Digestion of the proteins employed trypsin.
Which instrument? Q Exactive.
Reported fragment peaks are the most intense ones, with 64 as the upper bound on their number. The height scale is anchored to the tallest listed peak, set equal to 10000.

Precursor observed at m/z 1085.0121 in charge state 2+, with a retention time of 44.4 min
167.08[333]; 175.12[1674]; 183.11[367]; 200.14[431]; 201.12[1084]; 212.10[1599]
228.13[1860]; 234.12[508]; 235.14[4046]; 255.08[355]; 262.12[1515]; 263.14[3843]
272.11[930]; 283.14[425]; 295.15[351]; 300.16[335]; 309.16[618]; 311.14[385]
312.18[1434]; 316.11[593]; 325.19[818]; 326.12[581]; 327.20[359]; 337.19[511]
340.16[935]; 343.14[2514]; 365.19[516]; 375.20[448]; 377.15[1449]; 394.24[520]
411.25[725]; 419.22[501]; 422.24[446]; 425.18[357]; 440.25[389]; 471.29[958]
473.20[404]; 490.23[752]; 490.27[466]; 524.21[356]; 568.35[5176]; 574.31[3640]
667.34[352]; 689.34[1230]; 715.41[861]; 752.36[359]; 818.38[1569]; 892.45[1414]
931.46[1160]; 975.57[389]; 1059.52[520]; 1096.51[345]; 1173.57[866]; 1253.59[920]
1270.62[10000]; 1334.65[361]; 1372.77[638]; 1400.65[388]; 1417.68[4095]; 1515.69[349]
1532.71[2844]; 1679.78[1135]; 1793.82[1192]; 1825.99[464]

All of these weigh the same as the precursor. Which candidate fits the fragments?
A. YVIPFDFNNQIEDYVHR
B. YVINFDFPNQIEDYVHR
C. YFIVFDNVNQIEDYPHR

B fits best. b and y ion matches: 11 for A, 17 for B and 4 for C.

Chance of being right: 90%
Interpreted peaks:
ion	m/z
y1 +R	175.12
y2 +H	312.18
y3 +V	411.25
y4 +Y	574.31
y5 +D	689.34
y6 +E	818.38
y7 +I	931.46
y8 +Q	1059.52
y9 +N	1173.57
y10 +P	1270.62
y11 +F	1417.68
y12 +D	1532.71
y13 +F	1679.78
y14 +N	1793.82
b2 +YV	263.14
b4 +IN	490.27
b6 +FD	752.36
y2-NH3	295.15
y10-NH3	1253.59
y11-NH3	1400.65
y12-NH3	1515.69
b11-NH3	1334.65
a2	235.14
internal IN-CO	200.14
internal PN	212.10
internal IN	228.13
internal NF-CO	234.12
internal NF	262.12
internal VIN	327.20
internal PNQ	340.16
internal INF	375.20
internal NFD	377.15
internal INFD	490.23
internal NFDF	524.21